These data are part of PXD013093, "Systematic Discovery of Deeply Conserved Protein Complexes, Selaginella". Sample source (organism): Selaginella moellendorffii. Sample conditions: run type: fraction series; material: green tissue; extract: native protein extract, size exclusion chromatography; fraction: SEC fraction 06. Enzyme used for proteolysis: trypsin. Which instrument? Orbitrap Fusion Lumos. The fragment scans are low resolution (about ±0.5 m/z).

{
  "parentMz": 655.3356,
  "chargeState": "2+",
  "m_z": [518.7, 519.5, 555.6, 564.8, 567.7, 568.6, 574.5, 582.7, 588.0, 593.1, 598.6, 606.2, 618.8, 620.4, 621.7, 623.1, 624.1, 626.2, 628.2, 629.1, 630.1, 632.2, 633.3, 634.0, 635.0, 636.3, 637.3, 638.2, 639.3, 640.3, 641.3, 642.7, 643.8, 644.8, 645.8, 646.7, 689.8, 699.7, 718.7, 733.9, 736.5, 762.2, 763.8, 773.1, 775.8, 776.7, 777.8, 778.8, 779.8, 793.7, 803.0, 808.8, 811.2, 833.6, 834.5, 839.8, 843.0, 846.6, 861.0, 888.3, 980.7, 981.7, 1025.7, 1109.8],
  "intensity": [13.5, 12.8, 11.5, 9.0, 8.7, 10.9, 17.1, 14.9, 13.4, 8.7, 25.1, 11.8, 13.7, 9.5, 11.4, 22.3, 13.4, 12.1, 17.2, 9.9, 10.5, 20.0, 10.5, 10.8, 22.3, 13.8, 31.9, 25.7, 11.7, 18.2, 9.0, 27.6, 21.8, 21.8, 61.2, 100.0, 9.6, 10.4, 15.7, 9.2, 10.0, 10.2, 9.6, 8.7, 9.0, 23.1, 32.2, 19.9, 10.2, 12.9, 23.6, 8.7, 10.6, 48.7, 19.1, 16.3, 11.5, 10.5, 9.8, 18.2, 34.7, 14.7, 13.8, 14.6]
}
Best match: ISEFGSDGGLSLK
Probability: 0.99
Precursor mass error: +0.4 ppm | Intensity explained: 25% | Bond coverage: 5 of 12 | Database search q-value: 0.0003 | Protein match: DoxX family protein (SELMODRAFT_108343, D8R6S6) | Protein positions: 24-36 | Observed mass: 1308.657 Da | Order not shown by the fragments: I1-S2, S6-D7, G8-K13
Peak assignments:
ion	m/z
y6+	574.5
precursor-H2O++	646.7
b7+	736.5
y8+	776.7
y9+	833.6
y9+ isotope	834.5
y10+	980.7
y10+ isotope	981.7
y11+	1109.8